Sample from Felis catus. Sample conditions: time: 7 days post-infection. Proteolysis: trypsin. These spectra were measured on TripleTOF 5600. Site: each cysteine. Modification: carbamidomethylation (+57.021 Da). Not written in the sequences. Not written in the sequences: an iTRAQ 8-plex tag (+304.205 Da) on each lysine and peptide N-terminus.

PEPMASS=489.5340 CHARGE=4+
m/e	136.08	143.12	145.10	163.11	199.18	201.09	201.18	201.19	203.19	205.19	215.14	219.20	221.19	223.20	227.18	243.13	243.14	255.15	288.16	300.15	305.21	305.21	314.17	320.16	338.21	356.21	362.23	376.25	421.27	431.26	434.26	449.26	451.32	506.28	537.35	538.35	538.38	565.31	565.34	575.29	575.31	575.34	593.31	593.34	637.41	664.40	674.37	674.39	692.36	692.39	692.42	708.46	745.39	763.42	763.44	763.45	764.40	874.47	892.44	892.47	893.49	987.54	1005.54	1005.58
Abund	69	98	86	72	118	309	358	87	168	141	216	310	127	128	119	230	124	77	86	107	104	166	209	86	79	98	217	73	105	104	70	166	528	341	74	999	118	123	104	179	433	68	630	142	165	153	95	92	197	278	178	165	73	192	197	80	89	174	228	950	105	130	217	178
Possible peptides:
* GSGSVAELLEAVSK, secure
Molecular formula: C71[13C]14H147N21[15N]2O28
Calculated mass: 1954.1196 Da
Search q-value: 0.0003
Source protein: Ring finger protein 213 (RNF213, A0ABI7Z923)
Position in protein: 1734-1747
Stretches of unproven order: L9-E10
Fragment assignments: 201.09 int AE, 215.14 int EL-CO, 227.18 int LL, 243.13 int EL, 305.21 intact tag, 338.21 int ELL-H2O, 356.21 int ELL, 362.23 b1, 421.27 a2, 449.26 b2, 451.32 y1, 506.28 b3, 538.35 y2, 575.31 b4-H2O, 593.31 b4, 637.41 y3, 674.37 b5-H2O, 692.39 b5, 708.46 y4, 763.42 b6, 892.47 b7, 987.54 b8-H2O, 1005.54 b8